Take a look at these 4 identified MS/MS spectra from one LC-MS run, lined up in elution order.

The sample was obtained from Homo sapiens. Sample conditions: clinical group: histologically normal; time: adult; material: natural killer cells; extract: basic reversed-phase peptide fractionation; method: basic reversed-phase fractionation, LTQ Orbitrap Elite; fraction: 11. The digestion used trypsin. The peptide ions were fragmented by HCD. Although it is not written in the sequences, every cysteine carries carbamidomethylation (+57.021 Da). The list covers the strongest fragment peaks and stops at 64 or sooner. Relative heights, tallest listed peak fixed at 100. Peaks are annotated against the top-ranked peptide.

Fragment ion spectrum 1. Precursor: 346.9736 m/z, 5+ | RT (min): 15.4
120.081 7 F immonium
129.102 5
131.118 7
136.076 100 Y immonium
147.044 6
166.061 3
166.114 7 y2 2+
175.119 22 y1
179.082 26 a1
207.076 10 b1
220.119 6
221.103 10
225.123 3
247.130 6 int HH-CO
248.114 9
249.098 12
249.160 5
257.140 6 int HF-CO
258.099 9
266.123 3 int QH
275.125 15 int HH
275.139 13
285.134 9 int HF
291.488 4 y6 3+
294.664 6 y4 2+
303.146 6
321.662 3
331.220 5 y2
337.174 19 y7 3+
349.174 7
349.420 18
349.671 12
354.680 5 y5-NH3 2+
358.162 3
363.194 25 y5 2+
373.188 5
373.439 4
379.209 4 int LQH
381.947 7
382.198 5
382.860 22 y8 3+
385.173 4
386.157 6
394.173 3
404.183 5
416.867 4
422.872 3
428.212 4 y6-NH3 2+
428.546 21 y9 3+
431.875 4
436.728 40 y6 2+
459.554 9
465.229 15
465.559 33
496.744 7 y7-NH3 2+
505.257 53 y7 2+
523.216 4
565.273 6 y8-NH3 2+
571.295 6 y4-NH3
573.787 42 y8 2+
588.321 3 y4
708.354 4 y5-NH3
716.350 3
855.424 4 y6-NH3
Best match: [Carbamyl]-YLQHHHFHQERR
Estimated probability: 0.99
Elemental formula: C76H107N29O19; Backbone bonds with an ion: 9 of 11; Protein: GRB2-related adapter protein 2 (GRAP2, O75791)

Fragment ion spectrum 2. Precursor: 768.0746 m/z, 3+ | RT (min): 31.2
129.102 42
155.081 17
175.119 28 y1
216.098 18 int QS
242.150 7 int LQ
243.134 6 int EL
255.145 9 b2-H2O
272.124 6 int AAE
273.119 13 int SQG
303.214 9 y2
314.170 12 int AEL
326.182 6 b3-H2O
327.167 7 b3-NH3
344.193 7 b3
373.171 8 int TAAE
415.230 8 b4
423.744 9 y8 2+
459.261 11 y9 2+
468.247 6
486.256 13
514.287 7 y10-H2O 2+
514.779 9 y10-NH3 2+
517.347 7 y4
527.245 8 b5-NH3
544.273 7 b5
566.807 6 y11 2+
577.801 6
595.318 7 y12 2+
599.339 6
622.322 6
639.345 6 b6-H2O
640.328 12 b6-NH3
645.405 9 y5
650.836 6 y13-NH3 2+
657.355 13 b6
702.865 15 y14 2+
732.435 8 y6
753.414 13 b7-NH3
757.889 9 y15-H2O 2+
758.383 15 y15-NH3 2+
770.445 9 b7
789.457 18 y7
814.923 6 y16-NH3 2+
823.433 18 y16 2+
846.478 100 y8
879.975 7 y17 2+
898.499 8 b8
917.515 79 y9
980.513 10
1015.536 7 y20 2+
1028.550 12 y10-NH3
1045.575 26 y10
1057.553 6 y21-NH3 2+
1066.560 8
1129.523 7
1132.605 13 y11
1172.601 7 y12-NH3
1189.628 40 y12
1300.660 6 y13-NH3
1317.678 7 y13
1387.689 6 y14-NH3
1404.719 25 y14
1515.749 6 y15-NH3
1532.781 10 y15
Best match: [Carbamyl]-KTAAELLQSQGSQAGGSQTLKR
Estimated probability: 0.99
Elemental formula: C94H164N32O35; Backbone bonds with an ion: 19 of 21; Protein: Septin-6 (SEPTIN6, Q14141)

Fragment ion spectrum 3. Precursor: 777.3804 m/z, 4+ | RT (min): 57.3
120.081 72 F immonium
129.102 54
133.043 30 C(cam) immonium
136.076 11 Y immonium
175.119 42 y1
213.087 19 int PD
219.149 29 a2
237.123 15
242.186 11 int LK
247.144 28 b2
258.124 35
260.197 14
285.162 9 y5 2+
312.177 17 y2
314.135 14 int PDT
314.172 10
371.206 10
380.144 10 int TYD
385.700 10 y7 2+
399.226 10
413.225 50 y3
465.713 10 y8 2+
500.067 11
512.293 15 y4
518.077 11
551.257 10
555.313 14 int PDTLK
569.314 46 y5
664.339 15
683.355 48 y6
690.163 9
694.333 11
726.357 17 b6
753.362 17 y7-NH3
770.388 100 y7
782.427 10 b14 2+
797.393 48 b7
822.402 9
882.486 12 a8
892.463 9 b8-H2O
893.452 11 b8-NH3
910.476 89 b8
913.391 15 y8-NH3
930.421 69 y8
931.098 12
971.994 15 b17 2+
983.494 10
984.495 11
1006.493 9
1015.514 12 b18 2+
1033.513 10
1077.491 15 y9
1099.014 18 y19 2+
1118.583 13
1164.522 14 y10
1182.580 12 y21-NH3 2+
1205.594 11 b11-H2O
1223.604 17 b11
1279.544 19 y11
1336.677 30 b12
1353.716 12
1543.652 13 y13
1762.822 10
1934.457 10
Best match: VFLDHNALPDTLKVTYDSFCSNGVTHR
Estimated probability: 0.99
Elemental formula: C137H208N38O43S; Backbone bonds with an ion: 18 of 26; Protein: Integrin beta-2 (ITGB2, P05107)

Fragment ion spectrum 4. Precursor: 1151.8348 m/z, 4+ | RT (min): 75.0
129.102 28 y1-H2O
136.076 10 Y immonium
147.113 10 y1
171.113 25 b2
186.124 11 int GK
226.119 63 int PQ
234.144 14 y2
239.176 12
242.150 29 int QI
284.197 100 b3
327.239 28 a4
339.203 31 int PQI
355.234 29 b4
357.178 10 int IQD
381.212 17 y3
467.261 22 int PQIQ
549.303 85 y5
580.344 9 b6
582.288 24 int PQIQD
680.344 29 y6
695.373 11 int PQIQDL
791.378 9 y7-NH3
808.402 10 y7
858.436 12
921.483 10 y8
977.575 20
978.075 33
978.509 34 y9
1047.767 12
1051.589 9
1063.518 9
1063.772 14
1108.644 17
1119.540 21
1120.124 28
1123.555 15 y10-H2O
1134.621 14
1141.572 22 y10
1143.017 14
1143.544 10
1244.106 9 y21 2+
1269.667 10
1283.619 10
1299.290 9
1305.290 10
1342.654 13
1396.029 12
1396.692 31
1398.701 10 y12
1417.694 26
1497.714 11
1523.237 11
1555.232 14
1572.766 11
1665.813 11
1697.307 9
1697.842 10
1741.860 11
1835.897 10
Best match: LGLAPQIQDLYGKVDFTEEEINNM[Oxidation]KTELEKYGIQMPAFSK
Estimated probability: 0.90
Elemental formula: C206H323N49O66S2; Backbone bonds with an ion: 15 of 39; Protein: Ras GTPase-activating-like protein IQGAP1 (IQGAP1, P46940)